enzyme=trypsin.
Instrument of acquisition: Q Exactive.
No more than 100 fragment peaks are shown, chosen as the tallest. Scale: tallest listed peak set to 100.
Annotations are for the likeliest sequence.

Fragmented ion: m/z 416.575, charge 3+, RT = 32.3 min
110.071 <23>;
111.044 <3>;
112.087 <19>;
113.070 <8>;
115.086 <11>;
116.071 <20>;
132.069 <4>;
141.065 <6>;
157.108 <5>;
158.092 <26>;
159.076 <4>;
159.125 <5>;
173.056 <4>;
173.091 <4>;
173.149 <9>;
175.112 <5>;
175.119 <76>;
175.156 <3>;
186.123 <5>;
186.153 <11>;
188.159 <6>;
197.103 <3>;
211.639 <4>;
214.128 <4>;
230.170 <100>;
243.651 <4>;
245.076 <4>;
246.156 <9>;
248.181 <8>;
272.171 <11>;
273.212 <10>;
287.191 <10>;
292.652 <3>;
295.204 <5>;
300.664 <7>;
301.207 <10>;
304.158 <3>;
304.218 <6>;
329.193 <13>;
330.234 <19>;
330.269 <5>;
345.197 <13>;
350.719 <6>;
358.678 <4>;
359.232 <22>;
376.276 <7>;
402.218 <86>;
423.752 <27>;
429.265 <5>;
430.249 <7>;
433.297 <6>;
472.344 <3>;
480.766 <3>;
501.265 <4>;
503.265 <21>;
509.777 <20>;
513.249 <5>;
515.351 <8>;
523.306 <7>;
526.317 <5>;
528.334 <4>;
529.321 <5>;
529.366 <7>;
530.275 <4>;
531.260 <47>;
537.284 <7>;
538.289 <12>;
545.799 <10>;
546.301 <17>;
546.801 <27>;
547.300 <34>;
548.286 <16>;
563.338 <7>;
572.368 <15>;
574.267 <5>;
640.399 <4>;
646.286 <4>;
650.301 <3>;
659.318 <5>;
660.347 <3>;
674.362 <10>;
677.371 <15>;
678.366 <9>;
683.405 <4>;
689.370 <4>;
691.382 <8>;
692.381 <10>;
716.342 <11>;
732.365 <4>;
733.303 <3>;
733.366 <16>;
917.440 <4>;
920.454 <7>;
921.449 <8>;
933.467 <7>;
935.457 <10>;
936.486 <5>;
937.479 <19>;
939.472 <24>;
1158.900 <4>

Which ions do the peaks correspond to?
175.119 is y1 +R; 295.204 is y3++ +GK(tmt); 359.232 is y4++ +Q; 423.752 is y5++ +E; 287.191 is b1 +(tmt)-G; 402.218 is b2 +D; 531.260 is b3 +E; 659.318 is b4 +Q; 716.342 is b5 +G; 157.108 is y1-H2O; 158.092 is y1-NH3; 515.351 is y2-NH3; 572.368 is y3-NH3; 350.719 is y4-NH3++; 513.249 is b3-H2O; 503.265 is a3; 112.087 is imm R-NH3; 230.170 is intact tag

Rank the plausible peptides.
1. (tmt)-GDEQGK(tmt)R (0.99)